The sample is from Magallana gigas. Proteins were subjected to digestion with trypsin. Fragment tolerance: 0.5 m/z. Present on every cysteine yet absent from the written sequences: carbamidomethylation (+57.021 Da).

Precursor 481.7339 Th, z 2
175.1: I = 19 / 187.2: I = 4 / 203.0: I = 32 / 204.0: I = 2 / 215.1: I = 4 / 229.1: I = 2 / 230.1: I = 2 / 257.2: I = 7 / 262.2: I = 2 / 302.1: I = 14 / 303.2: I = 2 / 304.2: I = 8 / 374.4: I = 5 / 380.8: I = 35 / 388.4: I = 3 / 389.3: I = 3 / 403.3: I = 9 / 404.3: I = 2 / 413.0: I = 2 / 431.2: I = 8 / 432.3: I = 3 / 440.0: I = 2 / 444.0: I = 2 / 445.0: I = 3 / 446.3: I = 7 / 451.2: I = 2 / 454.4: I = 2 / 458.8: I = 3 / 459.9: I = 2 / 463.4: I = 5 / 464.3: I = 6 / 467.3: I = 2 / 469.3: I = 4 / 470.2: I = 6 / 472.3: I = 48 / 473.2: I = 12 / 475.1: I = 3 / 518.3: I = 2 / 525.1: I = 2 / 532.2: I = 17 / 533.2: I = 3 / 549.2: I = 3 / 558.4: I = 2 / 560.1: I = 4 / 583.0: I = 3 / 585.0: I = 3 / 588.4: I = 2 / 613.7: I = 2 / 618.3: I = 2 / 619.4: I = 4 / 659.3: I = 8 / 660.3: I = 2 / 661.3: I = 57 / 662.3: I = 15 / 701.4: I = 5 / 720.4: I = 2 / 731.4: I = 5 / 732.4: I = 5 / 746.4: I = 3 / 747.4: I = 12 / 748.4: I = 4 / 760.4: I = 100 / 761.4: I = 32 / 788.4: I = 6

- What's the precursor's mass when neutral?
  961.453 Da. Working: subtract the proton mass 1.00728 from the m/z, then multiply by 2.

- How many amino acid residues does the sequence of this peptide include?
  8 residues in total.

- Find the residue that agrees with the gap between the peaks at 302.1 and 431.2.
  The distance between the peaks is 129.1, which fits the residue mass of glutamate (E), 129.0.

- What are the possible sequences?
  AMVEEVER
Match probability: 99%

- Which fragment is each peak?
  304.2  y2
403.3  y3
532.2  y4
661.3  y5
760.4  y6
380.8  y6++
203.0  b2
302.1  b3
431.2  b4
560.1  b5
659.3  b6
788.4  b7
175.1  y1 or a2
472.3  precursor-H2O++
404.3  y3 13C
432.3  b4 13C
533.2  y4 13C
660.3  b6 13C
662.3  y5 13C
761.4  y6 13C